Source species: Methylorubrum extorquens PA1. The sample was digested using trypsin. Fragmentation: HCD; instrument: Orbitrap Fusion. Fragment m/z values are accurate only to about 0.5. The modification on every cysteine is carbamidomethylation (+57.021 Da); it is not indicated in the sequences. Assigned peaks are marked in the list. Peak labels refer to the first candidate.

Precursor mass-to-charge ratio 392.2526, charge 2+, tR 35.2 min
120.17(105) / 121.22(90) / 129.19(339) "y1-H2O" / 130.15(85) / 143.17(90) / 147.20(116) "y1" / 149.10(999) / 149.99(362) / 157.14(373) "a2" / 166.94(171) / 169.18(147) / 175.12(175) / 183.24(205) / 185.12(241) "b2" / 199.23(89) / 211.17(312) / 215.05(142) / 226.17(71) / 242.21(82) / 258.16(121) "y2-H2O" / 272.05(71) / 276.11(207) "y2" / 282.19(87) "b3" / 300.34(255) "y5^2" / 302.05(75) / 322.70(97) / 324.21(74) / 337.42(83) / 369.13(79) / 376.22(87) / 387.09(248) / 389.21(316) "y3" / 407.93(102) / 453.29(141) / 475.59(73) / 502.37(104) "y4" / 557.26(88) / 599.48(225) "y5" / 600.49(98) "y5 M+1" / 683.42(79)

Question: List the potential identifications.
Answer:
- IAPLIEK 99%

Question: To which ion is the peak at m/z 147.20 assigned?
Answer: The ion y1 gives the peak at m/z 147.20; it corresponds to the last residue (K), charge 1+.